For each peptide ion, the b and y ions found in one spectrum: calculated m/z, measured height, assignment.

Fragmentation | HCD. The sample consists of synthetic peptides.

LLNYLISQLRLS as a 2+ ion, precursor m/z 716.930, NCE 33
219.134 3 y2
227.175 43 b2
341.218 54 b3
375.235 17 y3
488.319 17 y4
504.282 33 b4
546.824 1 y9^2
616.378 16 y5
617.366 13 b5
703.410 96 y6
730.450 2 b6
816.494 100 y7
817.482 22 b7
929.578 63 y8
945.540 1 b8
1092.641 27 y9
1206.684 39 y10
1214.726 2 b10
1319.768 3 y11

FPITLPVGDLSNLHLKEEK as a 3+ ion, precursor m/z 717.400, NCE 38
147.113 29 y1
245.128 87 b2
276.155 30 y2
358.213 15 b3
392.222 8 y6^2
405.198 31 y3
459.260 30 b4
505.785 3 y8^2
533.293 52 y4
549.301 5 y9^2
572.344 16 b5
605.843 15 y10^2
646.377 39 y5
663.357 6 y11^2
691.867 29 y12^2
741.402 16 y13^2
783.436 58 y6
789.928 100 y14^2
846.470 10 y15^2
896.520 20 y7
896.994 3 y16^2
940.514 6 b9
1010.563 19 y8
1097.595 38 y9
1210.679 20 y10
1325.706 9 y11
1382.727 49 y12
1481.796 13 y13
1578.849 25 y14

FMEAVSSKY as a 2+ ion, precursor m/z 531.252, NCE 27
182.081 11 y1
279.116 40 b2
292.158 1 y5^2
310.176 10 y2
392.198 1 y7^2
397.208 10 y3
408.159 17 b3
440.715 1 b8^2
457.718 5 y8^2
479.196 12 b4
484.240 35 y4
578.264 4 b5
583.309 22 y5
654.346 34 y6
665.296 1 b6
752.328 1 b7
783.388 100 y7
880.423 4 b8
914.429 20 y8

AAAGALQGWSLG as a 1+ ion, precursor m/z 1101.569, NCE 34
143.081 8 b2
189.123 3 y2
214.119 4 b3
271.140 82 b4
276.155 5 y3
342.177 100 b5
455.261 48 b6
462.235 4 y4
583.320 14 b7
640.341 21 b8
647.315 5 y6
826.421 7 b9
913.453 6 b10

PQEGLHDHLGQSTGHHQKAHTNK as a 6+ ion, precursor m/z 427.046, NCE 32
147.113 16 y1
167.092 9 y4^3
226.119 44 b2
250.135 8 y4^2
261.156 21 y2
285.653 6 y5^2
305.475 12 b8^3
321.842 48 y8^3
331.666 8 b6^2
343.170 4 b9^3
349.701 2 y6^2
355.161 18 b3
362.203 25 y3
367.528 11 y9^3
386.536 6 y10^3
389.180 11 b7^2
404.863 12 b11^3
412.183 23 b4
413.730 6 y7^2
420.218 9 y11^3
449.229 27 y12^3
457.709 100 b8^2
482.260 39 y8^2
486.564 16 b14^3
499.262 27 y4
510.922 8 y14^3
514.251 10 b9^2
525.267 12 b5
542.762 21 b10^2
550.789 10 y9^2
570.299 21 y5
579.300 20 y10^2
606.791 12 b11^2
629.824 15 y11^2
650.307 4 b12^2
662.326 13 b6
673.340 36 y12^2
698.394 12 y6
765.880 5 y14^2
766.369 5 b21^3
777.353 28 b7
826.453 6 y7
914.411 3 b8
963.512 4 y8

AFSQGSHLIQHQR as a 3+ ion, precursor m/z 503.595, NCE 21
175.119 1 y1
219.113 14 b2
303.178 1 y2
306.145 2 b3
341.193 1 y5^2
397.735 1 y6^2
434.203 1 b4
440.236 1 y3
466.265 1 y7^2
509.781 1 y8^2
535.275 1 b10^2
538.291 12 y9^2
568.295 2 y4
602.321 8 y10^2
603.804 1 b11^2
645.837 100 y11^2
667.834 1 b12^2
681.379 1 y5
719.371 5 y12^2
828.400 1 b8

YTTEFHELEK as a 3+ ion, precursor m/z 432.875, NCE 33
147.113 100 y1
265.118 25 b2
276.155 33 y2
328.174 27 y5^2
389.239 42 y3
401.708 57 y6^2
466.230 21 y7^2
516.753 82 y8^2
518.282 64 y4
567.277 36 y9^2
655.341 94 y5
802.409 96 y6
931.452 61 y7
1032.500 9 y8

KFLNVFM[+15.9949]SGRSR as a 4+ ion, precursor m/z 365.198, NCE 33
175.119 31 y1
238.140 16 y4^2
252.152 4 b4^2
262.151 14 y2
276.171 17 b2
281.656 62 y5^2
355.174 100 y6^2
389.255 36 b3
428.708 81 y7^2
475.274 5 y4
478.243 6 y8^2
503.298 35 b4
562.306 14 y5
602.366 14 b5